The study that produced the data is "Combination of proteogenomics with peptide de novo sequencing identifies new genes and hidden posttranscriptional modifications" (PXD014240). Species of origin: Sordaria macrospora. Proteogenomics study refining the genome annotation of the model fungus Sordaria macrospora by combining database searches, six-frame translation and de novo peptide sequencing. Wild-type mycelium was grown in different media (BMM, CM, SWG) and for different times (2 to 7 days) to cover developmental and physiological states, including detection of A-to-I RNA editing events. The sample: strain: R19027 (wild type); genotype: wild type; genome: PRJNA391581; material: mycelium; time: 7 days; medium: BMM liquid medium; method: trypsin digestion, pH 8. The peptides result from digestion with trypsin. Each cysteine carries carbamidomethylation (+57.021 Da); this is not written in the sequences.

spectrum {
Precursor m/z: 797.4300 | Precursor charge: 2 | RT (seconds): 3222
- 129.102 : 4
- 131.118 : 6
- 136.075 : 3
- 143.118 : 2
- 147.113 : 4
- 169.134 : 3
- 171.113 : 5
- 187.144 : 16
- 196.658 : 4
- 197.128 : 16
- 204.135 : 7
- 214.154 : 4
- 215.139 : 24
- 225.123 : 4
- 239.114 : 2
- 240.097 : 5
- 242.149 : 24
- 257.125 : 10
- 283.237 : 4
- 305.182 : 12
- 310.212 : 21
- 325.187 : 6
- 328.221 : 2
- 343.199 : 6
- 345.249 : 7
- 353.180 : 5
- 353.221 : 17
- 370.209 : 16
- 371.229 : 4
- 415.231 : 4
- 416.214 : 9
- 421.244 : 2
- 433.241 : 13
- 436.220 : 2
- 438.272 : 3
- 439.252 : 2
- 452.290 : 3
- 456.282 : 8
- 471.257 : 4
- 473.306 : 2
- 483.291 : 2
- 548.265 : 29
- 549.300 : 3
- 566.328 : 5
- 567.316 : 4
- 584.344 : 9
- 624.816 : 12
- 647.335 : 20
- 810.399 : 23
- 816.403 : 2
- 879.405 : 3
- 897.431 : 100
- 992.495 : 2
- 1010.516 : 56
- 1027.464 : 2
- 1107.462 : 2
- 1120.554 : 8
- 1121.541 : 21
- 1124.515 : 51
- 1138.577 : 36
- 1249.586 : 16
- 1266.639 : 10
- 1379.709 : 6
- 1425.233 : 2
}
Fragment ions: y1-18 129.102 | immonium Y 136.075 | y1 147.113 | a2 187.144 | b2-18 197.128 | y2 204.135 | LQ-28 internal 214.154 | b2 215.139 | LQ internal 242.149 | QQ internal 257.125 | y3 305.182 | b3-18 310.212 | TLQ-18 internal 325.187 | b3 328.221 | TLQ internal 343.199 | LQQ internal 370.209 | y4-18 415.231 | y4-17 416.214 | y4 433.241 | b4-18 438.272 | b4-17 439.252 | b4 456.282 | TLQQ internal 471.257 | LQQI internal 483.291 | y5 548.265 | b5-18 566.328 | b5-17 567.316 | b5 584.344 | y11-18^2+ 624.816 | y6 647.335 | y7 810.399 | y8 897.431 | y9 1010.516 | y10-18 1120.554 | y10-17 1121.541 | y10 1138.577 | y11 1266.639 | y12 1379.709
Candidate peptides:
  LTLQQISYVDQTGK: confident, 99%
Mods: none | Elemental formula: C70H116N18O24 | Precursor mass error: +2.8 ppm | Backbone bonds with an ion: 12 of 13 | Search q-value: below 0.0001